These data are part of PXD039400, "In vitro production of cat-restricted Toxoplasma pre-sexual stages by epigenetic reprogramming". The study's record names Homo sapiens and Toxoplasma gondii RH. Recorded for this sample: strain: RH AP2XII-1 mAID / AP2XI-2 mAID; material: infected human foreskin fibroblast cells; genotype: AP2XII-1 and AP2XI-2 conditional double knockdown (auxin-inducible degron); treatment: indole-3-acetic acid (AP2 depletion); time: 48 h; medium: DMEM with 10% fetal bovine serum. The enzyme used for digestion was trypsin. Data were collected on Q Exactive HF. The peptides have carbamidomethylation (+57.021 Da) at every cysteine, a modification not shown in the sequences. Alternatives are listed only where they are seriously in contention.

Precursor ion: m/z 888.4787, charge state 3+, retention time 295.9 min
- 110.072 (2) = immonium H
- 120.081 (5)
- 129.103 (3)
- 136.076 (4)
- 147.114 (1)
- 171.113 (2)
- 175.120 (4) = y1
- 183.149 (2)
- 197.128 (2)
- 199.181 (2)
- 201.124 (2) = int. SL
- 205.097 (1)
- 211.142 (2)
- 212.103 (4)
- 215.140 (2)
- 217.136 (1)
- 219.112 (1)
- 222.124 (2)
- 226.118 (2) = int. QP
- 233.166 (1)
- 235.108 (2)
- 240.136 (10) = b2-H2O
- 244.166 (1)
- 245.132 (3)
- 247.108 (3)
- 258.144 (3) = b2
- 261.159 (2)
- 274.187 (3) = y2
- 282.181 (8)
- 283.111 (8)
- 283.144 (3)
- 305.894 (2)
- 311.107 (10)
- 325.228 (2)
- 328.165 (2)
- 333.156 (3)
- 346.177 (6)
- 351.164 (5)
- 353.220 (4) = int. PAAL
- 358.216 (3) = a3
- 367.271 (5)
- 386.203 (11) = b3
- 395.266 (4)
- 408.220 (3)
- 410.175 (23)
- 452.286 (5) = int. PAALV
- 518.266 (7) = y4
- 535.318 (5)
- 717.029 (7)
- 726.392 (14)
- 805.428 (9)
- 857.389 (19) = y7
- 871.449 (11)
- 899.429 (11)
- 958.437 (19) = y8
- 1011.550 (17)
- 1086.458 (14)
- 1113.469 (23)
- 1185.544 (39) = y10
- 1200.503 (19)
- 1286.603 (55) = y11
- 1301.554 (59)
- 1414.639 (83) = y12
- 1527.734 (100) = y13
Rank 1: EKQPAALVSLVLQTVQTHSDDEVR
Estimated probability: 0.90
Elemental formula: C114H191N33O40; Theoretical neutral mass: 2662.3926 Da; Precursor error: +8.1 ppm; Intensity explained: 54%; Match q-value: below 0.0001; Protein match: HEAT repeat-containing protein (BN1205_026320, B6KJ39); Protein positions: 33-56; Observed mass: 2662.414 Da; Stretches of unproven order: E1-K2, P4-V11, V15-Q16, H18-D20, D21-E22